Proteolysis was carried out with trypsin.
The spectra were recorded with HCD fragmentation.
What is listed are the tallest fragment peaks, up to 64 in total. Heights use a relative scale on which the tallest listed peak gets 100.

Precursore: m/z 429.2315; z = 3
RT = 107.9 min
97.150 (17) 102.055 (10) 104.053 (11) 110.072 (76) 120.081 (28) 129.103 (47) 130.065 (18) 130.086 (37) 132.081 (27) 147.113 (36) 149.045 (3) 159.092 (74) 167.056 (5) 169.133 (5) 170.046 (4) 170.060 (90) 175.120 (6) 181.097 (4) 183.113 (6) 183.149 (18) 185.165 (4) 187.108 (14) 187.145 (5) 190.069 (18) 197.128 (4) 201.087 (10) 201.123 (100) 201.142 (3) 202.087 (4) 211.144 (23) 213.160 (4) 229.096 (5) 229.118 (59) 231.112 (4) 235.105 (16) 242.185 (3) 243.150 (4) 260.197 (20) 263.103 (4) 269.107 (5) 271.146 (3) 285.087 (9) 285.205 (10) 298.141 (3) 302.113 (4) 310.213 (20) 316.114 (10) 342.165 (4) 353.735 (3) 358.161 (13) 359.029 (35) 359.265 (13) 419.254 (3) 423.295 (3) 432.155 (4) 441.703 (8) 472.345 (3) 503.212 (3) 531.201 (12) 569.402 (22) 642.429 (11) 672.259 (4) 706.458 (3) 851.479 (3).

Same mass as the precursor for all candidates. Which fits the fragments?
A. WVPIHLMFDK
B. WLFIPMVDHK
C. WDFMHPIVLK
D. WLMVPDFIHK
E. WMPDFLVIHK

(C)
Count of matched b and y ions: 1 for A, 1 for B, 10 for C, 1 for D and 1 for E.

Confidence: 99%
Assignments: 104.05 imm M | 110.07 imm H | 120.08 imm F | 129.10 y1-H2O+ | 130.09 y1-NH3+ | 147.11 y1+ | 159.09 imm W | 242.19 y2-H2O+ | 260.20 y2+ | 285.21 y5++ | 302.11 b2+ | 310.21 int. PIV | 353.74 y6++ | 359.27 y3+ | 419.25 y7++ | 423.30 int. PIVL | 472.35 y4+ | 531.20 int. DFMH | 569.40 y5+ | 706.46 y6+